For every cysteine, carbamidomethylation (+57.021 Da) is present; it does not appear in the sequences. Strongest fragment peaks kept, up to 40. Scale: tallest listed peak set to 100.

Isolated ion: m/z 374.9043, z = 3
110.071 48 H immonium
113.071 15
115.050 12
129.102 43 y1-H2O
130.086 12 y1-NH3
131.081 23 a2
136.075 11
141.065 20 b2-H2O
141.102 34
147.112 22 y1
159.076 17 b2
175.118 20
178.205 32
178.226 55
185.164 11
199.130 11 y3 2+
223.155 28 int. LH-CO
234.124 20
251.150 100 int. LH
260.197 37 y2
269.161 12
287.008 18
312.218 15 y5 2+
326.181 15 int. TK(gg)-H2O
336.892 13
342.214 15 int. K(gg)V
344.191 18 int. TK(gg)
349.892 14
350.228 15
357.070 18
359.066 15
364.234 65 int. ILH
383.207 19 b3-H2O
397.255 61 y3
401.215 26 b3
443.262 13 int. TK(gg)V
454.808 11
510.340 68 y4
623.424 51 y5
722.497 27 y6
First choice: GTK(gg)VILHLK
Confidence: 0.99
Monoisotopic mass: 1121.6921 Da
Bonds covered: 7 of 8
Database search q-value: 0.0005
Precursor neutral mass: 1121.691 Da
Residues the ladder does not order: G1-T2

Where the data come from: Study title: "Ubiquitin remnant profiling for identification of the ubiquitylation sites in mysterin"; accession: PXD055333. Derived from Homo sapiens. Experimental condition: strain: HEK293T; material: cells; extract: K-ε-GG ubiquitin remnant peptide enrichment. Digestion protease: trypsin. These are HCD spectra acquired on Orbitrap Fusion Lumos.